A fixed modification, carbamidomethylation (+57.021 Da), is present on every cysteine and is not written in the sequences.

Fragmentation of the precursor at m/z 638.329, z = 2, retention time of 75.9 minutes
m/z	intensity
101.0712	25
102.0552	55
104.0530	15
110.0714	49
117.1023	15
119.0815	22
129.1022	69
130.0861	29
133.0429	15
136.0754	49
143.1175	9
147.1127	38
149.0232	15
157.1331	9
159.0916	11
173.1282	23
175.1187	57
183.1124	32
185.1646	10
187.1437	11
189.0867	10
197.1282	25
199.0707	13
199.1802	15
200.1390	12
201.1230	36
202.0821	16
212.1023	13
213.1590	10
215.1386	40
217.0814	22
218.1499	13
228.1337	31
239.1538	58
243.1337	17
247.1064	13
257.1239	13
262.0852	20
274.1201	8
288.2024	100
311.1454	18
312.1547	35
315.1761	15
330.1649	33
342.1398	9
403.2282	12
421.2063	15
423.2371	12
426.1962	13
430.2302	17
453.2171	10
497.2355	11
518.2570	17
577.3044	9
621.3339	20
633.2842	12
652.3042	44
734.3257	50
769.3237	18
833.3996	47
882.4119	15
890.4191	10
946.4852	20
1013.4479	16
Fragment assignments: y1 at 175.1187, y2 at 288.2024, y3 at 403.2282, y4 at 518.2570, y5 at 633.2842, y6 at 734.3257, y7 at 833.3996, y8 at 946.4852, b2 at 201.1230, b3 at 330.1649, b2-18 at 183.1124, b3-18 at 312.1547, a2 at 173.1282, Imm-E at 102.0552
Plausible peptides:
  LSELVTDDDIR	90%
Mods: none
Elemental formula: C53H90N14O22
Explained intensity: 35%
Protein's organism: Schistosoma mansoni
Precursor neutral mass: 1274.643 Da
Order not fixed by the main ion series: L1-S2

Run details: Species: Schistosoma mansoni. Protein digestion was performed with trypsin.